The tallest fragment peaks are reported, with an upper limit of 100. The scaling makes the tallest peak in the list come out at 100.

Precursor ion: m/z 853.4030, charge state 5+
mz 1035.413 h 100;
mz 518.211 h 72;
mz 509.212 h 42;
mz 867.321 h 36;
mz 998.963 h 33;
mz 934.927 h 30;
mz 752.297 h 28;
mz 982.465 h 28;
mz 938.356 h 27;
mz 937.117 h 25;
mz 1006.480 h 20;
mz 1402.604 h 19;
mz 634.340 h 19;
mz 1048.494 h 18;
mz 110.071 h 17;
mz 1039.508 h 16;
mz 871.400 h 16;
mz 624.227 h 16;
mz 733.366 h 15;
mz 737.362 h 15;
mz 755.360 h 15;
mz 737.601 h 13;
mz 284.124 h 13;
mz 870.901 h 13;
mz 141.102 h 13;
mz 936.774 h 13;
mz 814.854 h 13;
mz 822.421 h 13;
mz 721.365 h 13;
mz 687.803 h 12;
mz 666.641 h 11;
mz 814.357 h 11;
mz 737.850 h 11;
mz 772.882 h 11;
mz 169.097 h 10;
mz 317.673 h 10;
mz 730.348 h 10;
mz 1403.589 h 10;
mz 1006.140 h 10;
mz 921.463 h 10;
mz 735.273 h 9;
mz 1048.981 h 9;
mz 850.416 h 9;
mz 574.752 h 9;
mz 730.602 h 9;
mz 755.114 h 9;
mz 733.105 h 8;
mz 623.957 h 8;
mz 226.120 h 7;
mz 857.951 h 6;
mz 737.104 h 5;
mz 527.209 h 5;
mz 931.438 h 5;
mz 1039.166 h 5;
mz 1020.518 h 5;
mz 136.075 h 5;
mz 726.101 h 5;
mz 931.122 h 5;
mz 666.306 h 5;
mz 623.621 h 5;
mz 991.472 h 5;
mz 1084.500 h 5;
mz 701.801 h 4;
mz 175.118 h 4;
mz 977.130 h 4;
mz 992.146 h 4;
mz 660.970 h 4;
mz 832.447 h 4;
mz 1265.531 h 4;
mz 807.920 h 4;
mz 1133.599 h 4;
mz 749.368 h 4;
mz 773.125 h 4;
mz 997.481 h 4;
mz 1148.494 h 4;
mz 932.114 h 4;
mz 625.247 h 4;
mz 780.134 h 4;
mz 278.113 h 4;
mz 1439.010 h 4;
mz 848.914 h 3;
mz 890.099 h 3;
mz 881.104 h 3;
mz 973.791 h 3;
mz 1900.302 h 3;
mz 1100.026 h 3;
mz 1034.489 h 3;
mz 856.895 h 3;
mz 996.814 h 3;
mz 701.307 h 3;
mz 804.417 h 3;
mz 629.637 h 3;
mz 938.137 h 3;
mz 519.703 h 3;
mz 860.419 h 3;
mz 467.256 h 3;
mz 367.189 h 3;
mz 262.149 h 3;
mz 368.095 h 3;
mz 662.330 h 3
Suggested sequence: YNSC[+57.0215]RPN[+0.9840]MALGHPQLQQVTSPSRPSHAVIPADQDC[+57.0215]SSR (prob. 65%) or YN[+0.9840]SC[+57.0215]RPNMALGHPQLQQVTSPSRPSHAVIPADQDC[+57.0215]SSR (prob. 20%) or none of these (prob. 15%)
Source protein: DNA repair protein RAD52 homolog (RAD52, P43351) | Measured neutral mass: 4261.979 Da
Matched peaks (best match): 110.071 = immonium H | 136.075 = immonium Y | 141.102 = internal PA-CO | 169.097 = internal PA | 175.118 = y1+ | 226.120 = internal PQ | 262.149 = y2+ | 278.113 = b2+ | 284.124 = internal PAD | 509.212 = y4+ | 518.211 = y9++ | 527.209 = internal PADQD | 574.752 = y10++ | 623.621 = b16+++ | 623.957 = b16+++ isotope | 662.330 = internal PSRPSH | 666.306 = b17+++ | 666.641 = b17+++ isotope | 701.801 = b12++ | 735.273 = y6-NH3+ | 752.297 = y6+ | 814.357 = b14++ | 814.854 = b14++ isotope | 867.321 = y7+ | 870.901 = b15++ | 871.400 = b15++ isotope | 934.927 = b16++ | 936.774 = b25+++ | 937.117 = b25+++ isotope | 938.356 = y8+ | 982.465 = b26+++ | 998.963 = b17++ | 1006.140 = b27+++ | 1006.480 = b27+++ isotope | 1035.413 = y9+ | 1039.166 = b28+++ | 1039.508 = b28+++ isotope | 1048.494 = b18++ | 1084.500 = y20++ | 1148.494 = y10+ | 1265.531 = b11+ | 1402.604 = b12+

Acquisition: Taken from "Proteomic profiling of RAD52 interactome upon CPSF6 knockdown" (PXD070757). organism=Homo sapiens. Sample details: strain: HEK293T; material: cells; treatment: RAD52-FLAG bait; extract: anti-FLAG immunoprecipitation. The protease used was trypsin. Which instrument and fragmentation? Q Exactive and HCD.